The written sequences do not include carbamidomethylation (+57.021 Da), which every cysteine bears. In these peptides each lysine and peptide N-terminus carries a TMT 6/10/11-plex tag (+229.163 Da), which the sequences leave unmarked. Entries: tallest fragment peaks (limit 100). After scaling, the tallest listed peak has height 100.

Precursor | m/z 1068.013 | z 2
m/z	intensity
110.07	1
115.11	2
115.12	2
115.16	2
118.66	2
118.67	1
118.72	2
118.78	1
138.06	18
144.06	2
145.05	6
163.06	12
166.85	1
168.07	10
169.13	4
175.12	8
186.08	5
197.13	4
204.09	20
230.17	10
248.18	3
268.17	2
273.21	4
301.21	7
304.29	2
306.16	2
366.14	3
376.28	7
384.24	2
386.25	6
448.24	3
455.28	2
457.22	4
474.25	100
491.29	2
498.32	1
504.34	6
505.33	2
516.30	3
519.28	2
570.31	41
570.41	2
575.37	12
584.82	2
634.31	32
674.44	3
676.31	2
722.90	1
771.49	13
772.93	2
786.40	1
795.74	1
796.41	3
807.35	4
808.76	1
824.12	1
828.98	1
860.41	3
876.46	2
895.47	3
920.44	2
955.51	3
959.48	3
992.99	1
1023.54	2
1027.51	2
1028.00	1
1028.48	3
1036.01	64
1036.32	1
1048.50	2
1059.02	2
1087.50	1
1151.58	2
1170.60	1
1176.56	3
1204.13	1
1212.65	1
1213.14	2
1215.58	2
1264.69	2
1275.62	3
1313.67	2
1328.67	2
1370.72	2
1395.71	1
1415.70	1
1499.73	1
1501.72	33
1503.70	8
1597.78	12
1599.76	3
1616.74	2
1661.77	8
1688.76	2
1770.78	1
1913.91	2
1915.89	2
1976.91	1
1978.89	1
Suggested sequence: AM[Oxidation]ADPEVQQIMSDPAMR
Estimated probability: 99%
Mods: oxidation on M2
Molecular formula: C85[13C]4H148N23[15N]O30S3
Calculated monoisotopic mass: 2134.0060 Da
Explained intensity: 63%
Backbone bonds with an ion: 13 of 16
From protein: Stress-induced-phosphoprotein 1 (Stip1, O35814)
Position in protein: 489-505
Neutral mass: 2134.011 Da
Peaks accounted for:
  175.12 y1
  306.16 y2
  474.25 y4
  676.31 y6
  807.35 y7
  920.44 y8
  1048.50 y9
  1176.56 y10
  1275.62 y11
  1501.72 y13
  1616.74 y14
  301.21 b1
  448.24 b2
  519.28 b3
  634.31 b4
  860.41 b6
  959.48 b7
  1215.58 b9
  1328.67 b10
  1661.77 b13
  457.22 y4-NH3
  384.24 b2-CH4SO
  455.28 b3-CH4SO
  570.31 b4-CH4SO
  796.41 b6-CH4SO
  895.47 b7-CH4SO
  1151.58 b9-CH4SO
  1395.71 b11-CH4SO
  1597.78 b13-CH4SO
  273.21 a1
  491.29 a3
  1036.01 parent-CH4SO(2+)
  1059.02 parent-H2O(2+)
  230.17 intact tag

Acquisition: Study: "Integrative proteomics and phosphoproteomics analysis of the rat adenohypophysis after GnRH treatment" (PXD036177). The sample is from Rattus norvegicus. Experimental condition: material: adenohypophysis; multiplexed conditions: negative control and GnRH (gonadorelin) treated. Enzymatic digestion was performed using trypsin. Note that the data were acquired on Q Exactive HF with HCD fragmentation.